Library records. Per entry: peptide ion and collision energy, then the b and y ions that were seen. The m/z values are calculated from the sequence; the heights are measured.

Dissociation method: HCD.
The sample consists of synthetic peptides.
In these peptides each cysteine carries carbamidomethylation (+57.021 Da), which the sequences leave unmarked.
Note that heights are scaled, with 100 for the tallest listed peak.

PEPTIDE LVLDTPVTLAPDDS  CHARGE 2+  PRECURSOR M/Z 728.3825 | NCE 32
106.050 / 2 y1
213.160 / 13 b2
221.077 / 6 y2
326.244 / 2 b3
336.104 / 4 y3
433.157 / 100 y4
441.271 / 2 b4
504.194 / 28 y5
542.318 / 7 b5
617.278 / 1 y6
639.371 / 2 b6
718.325 / 1 y7
738.440 / 3 b7
839.487 / 3 b8
914.447 / 1 y9
952.571 / 2 b9
1015.494 / 1 y10
1023.608 / 2 b10

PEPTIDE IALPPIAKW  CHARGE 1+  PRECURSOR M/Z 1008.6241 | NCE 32
185.128 / 4 b2
298.213 / 3 b3
333.192 / 3 y2
404.229 / 4 y3
492.318 / 10 b5
605.402 / 4 b6
614.366 / 8 y5
676.439 / 11 b7
711.419 / 100 y6
824.503 / 5 y7

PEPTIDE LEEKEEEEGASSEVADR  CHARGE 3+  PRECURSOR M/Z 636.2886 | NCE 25
175.119 / 11 y1
230.629 / 1 y4(2+)
243.134 / 46 b2
290.146 / 11 y2
295.151 / 2 y5(2+)
338.667 / 9 y6(2+)
361.183 / 49 y3
372.177 / 8 b3
379.682 / 1 b6(2+)
382.183 / 22 y7(2+)
417.701 / 4 y8(2+)
444.203 / 8 b7(2+)
446.212 / 5 y9(2+)
460.251 / 70 y4
500.271 / 2 b4
508.725 / 21 b8(2+)
510.733 / 3 y10(2+)
537.235 / 58 b9(2+)
572.754 / 40 b10(2+)
575.255 / 1 y11(2+)
589.294 / 57 y5
616.270 / 21 b11(2+)
629.314 / 4 b5
659.786 / 3 b12(2+)
676.326 / 79 y6
704.297 / 1 y13(2+)
724.307 / 7 b13(2+)
758.357 / 8 b6
763.358 / 100 y7
768.345 / 5 y14(2+)
773.841 / 2 b14(2+)
809.360 / 1 b15(2+)
832.866 / 35 y15(2+)
834.395 / 14 y8
866.873 / 1 b16(2+)
887.399 / 16 b7
891.417 / 26 y9
897.387 / 12 y16(2+)
1016.442 / 14 b8
1020.459 / 4 y10
1073.463 / 16 b9
1144.500 / 18 b10
1149.502 / 1 y11
1231.532 / 4 b11
1278.544 / 1 y12
1318.564 / 1 b12
1407.587 / 1 y13
1447.607 / 1 b13

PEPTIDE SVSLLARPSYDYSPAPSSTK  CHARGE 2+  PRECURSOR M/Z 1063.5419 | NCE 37
147.113 / 12 y1
187.108 / 14 b2
248.160 / 19 y2
274.140 / 9 b3
335.193 / 23 y3
422.225 / 19 y4
519.277 / 100 y5
687.367 / 20 y7
727.446 / 13 b7
1189.621 / 61 b11
1439.717 / 28 b13
1607.806 / 16 b15

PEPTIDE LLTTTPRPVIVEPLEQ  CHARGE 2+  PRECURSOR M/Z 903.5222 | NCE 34
147.076 / 13 y1
227.175 / 14 b2
276.119 / 10 y2
328.223 / 4 b3
389.203 / 2 y3
486.256 / 32 y4
490.300 / 1 b9(2+)
530.318 / 1 b5
546.842 / 2 b10(2+)
596.377 / 2 b11(2+)
615.298 / 2 y5
660.898 / 2 b12(2+)
709.424 / 1 b13(2+)
783.472 / 4 b7
830.488 / 1 b15(2+)
979.594 / 7 b9
1092.678 / 15 b10
1191.746 / 22 b11
1276.726 / 21 y11
1320.789 / 100 b12
1377.774 / 4 y12
1478.821 / 3 y13
1530.925 / 10 b14
1579.869 / 5 y14
1659.968 / 7 b15

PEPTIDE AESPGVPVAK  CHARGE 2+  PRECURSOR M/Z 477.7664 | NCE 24
147.113 / 2 y1
201.087 / 71 b2
218.150 / 3 y2
257.173 / 1 y5(2+)
288.119 / 30 b3
317.218 / 1 y3
334.211 / 85 y7(2+)
377.727 / 100 y8(2+)
385.172 / 1 b4
414.271 / 31 y4
442.193 / 1 b5
442.248 / 1 y9(2+)
513.340 / 4 y5
541.262 / 3 b6
570.361 / 20 y6
667.414 / 71 y7
737.383 / 1 b8
754.446 / 59 y8
808.420 / 1 b9
883.488 / 1 y9

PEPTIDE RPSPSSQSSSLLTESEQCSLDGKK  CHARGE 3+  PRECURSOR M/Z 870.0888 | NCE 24
147.113 / 28 y1
254.161 / 19 b2
332.229 / 69 y3
557.778 / 32 b11(2+)
576.272 / 44 y10(2+)
614.320 / 79 b12(2+)
640.793 / 33 y11(2+)
664.844 / 57 b13(2+)
691.317 / 60 y12(2+)
729.365 / 31 b14(2+)
740.369 / 20 b7
747.859 / 44 y13(2+)
807.403 / 35 y7
827.401 / 29 b8
837.402 / 16 b16(2+)
847.917 / 22 y15(2+)
891.433 / 16 y16(2+)
901.432 / 22 b17(2+)
935.461 / 63 y8
981.447 / 23 b18(2+)
1001.465 / 39 b10
1042.494 / 79 y19(2+)
1064.504 / 41 y9
1081.505 / 19 b20(2+)
1114.549 / 67 b11
1139.019 / 45 b21(2+)
1151.536 / 71 y10
1226.579 / 25 y23(2+)
1227.633 / 56 b12
1231.577 / 20 b23(2+)
1280.579 / 35 y11
1328.680 / 19 b13
1381.626 / 100 y12
1457.723 / 30 b14
1494.710 / 24 y13

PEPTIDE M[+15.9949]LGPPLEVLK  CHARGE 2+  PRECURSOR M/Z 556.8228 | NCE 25
147.113 / 7 y1
260.197 / 6 y2
261.127 / 84 b2
301.200 / 1 y5(2+)
318.148 / 30 b3
349.726 / 1 y6(2+)
359.265 / 3 y3
398.252 / 6 y7(2+)
415.201 / 1 b4
426.763 / 3 y8(2+)
483.305 / 1 y9(2+)
488.308 / 18 y4
512.254 / 1 b5
601.392 / 1 y5
625.338 / 1 b6
698.445 / 7 y6
754.380 / 2 b7
795.497 / 64 y7
852.519 / 100 y8
853.449 / 3 b8
965.603 / 7 y9
966.533 / 2 b9

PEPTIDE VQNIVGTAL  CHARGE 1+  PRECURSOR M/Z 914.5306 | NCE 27
203.139 / 2 y2
228.134 / 50 b2
304.187 / 2 y3
342.177 / 90 b3
361.208 / 2 y4
455.261 / 100 b4
460.277 / 19 y5
554.330 / 36 b5
573.361 / 6 y6
611.351 / 9 b6
687.404 / 4 y7
712.399 / 17 b7
783.436 / 20 b8

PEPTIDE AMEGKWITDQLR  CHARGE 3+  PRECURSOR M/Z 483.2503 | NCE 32
175.119 / 11 y1
203.085 / 18 b2
288.203 / 7 y2
316.672 / 1 y5(2+)
332.127 / 1 b3
416.262 / 36 y3
517.244 / 4 b5
530.301 / 9 y8(2+)
531.289 / 29 y4
558.812 / 11 y9(2+)
623.333 / 16 y10(2+)
632.336 / 100 y5
688.853 / 6 y11(2+)
703.323 / 11 b6
745.420 / 62 y6
931.500 / 79 y7
1116.616 / 1 y9

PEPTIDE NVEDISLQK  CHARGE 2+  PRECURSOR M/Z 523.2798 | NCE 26
147.113 / 3 y1
214.119 / 31 b2
275.171 / 5 y2
343.161 / 5 b3
388.255 / 3 y3
416.724 / 1 y7(2+)
458.188 / 3 b4
466.258 / 4 y8(2+)
475.287 / 12 y4
571.272 / 1 b5
588.372 / 9 y5
658.304 / 1 b6
703.398 / 23 y6
771.388 / 1 b7
832.441 / 100 y7
899.447 / 1 b8
931.509 / 2 y8

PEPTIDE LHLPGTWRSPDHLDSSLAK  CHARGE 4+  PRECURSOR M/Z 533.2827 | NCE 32
147.113 / 31 y1
218.150 / 13 y2
251.150 / 100 b2
364.234 / 37 b3
435.738 / 13 y8(2+)
466.574 / 6 b12(3+)
542.611 / 6 b14(3+)
557.281 / 8 y15(3+)
571.622 / 4 b15(3+)
585.293 / 8 y11(2+)
589.632 / 94 y16(3+)
600.632 / 4 b16(3+)
620.325 / 31 y6
627.327 / 26 y17(3+)
630.828 / 9 b11(2+)
638.327 / 4 b17(3+)
699.357 / 9 b12(2+)
733.409 / 15 y7
806.908 / 7 y14(2+)
835.418 / 17 y15(2+)
883.945 / 16 y16(2+)

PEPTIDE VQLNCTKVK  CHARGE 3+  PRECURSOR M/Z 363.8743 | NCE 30
147.113 / 100 y1
228.134 / 70 b2
246.181 / 51 y2
318.181 / 8 y5(2+)
374.276 / 16 y3
375.202 / 31 y6(2+)
431.744 / 25 y7(2+)
475.324 / 54 y4
635.354 / 80 y5
749.397 / 94 y6

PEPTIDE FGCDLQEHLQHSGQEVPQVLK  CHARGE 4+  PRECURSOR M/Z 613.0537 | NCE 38
147.113 / 43 y1
205.097 / 23 b2
244.166 / 4 y4(2+)
260.197 / 33 y2
292.692 / 8 y5(2+)
359.265 / 16 y3
365.128 / 6 b3
480.155 / 7 b4
487.324 / 3 y4
488.272 / 3 y13(3+)
584.377 / 100 y5
589.590 / 6 b15(3+)
593.239 / 3 b5
611.333 / 8 y11(2+)
683.445 / 10 y6
768.367 / 4 b20(3+)
800.434 / 7 y14(2+)
812.488 / 9 y7
819.360 / 6 b14(2+)
864.955 / 5 y15(2+)
883.881 / 15 b15(2+)
997.568 / 9 y9
1084.600 / 8 y10
1221.659 / 4 y11